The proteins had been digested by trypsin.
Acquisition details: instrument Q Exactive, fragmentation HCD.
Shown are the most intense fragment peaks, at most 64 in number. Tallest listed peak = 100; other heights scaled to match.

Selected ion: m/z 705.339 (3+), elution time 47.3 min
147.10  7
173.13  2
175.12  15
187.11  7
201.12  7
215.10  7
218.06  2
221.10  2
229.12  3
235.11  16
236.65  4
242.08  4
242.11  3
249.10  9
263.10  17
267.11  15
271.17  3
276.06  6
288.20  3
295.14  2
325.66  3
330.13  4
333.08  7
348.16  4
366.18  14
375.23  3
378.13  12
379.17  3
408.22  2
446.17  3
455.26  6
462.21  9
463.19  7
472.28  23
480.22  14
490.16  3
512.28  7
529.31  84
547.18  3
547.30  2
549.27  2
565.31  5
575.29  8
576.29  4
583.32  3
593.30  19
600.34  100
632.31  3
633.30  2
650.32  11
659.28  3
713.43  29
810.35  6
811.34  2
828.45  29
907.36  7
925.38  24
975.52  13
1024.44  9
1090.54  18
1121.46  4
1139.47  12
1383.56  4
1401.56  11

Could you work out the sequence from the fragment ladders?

The neutral mass is 2112.995 Da for the 3+ precursor at m/z 705.339.

Here is the y series, read from the C-terminus and starting from water plus a proton (19.018):
y1 175.12: +156.10 = R
y2 288.20: +113.08 = L/I
y3 375.23: +87.03 = S
y4 472.28: +97.05 = P
y5 529.31: +57.03 = G
y6 600.34: +71.03 = A
y7 713.43: +113.09 = L/I
y8 828.45: +115.02 = D
y9 975.52: +147.07 = F
y10 1090.54: +115.02 = D
Gap between the last y ion and the whole peptide (MH+): 1023.46 = residues not identified by this step

Take a proton (1.007) as the start and read the b series from the N-terminus:
b2 267.11: +266.10 = possibly E + H
b3 366.18: +99.07 = V
b4 480.22: +114.04 = N
b5 593.30: +113.08 = L/I
b6 650.32: +57.02 = G
b7 810.35: +160.03 = C(+57.02)
b8 925.38: +115.03 = D
b9 1024.44: +99.06 = V
b10 1139.47: +115.03 = D
b12 1401.56: +262.09 = possibly D + F, or M + M

These steps get as far as <266.10>VNLGC[+57.0215]DVDFDLAGPSLR, leaving the gaps open. Read L as L or I.

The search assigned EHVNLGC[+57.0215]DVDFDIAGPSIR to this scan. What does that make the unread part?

The gap of 266.10 is EH, calculated 266.102.
Total: 2112.990 Da calculated, 2112.995 Da from the precursor.

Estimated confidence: near certain
Labelled peaks: 600.34 [y6+]; 529.31 [y5+]; 713.43 [y7+]; 828.45 [y8+]; 925.38 [b8+]; 472.28 [y4+]; 593.30 [b5+]; 1090.54 [y10+]; 263.10 [internal DF]; 235.11 [internal DF-CO]; 267.11 [b2+]; 175.12 [y1+]; 366.18 [b3+]; 480.22 [b4+]; 975.52 [y9+]; 378.13 [internal DFD]; 1139.47 [b10+]; 650.32 [b6+]; 1401.56 [b12+]; 462.21 [b4-H2O+]; 1024.44 [b9+]; 249.10 [b2-H2O+]; 575.29 [b5-H2O+]; 512.28 [y5-NH3+]; 201.12 [internal SI]; 187.11 [internal DV-CO]; 215.10 [internal DV]; 907.36 [b8-H2O+]; 333.08 [internal GC[+57.0215]D]; 463.19 [b8++]; 455.26 [y4-NH3+]; 810.35 [b7+]; 276.06 [internal C[+57.0215]D]; 565.31 [a5+]; 1383.56 [b12-H2O+]; 348.16 [b3-H2O+]; 330.13 [internal DVD]; 1121.46 [b10-H2O+]; 236.65 [y4++]; 632.31 [b6-H2O+]; 583.32 [y6-NH3+]; 490.16 [internal C[+57.0215]DVD]; 375.23 [y3+]; 325.66 [b6++]; 288.20 [y2+]; 446.17 [internal LGC[+57.0215]D]; 271.17 [y2-NH3+]; 229.12 [internal DI]; 242.11 [internal GPS]; 218.06 [internal GC[+57.0215]]; 633.30 [b6-NH3+]; 173.13 [internal SI-CO]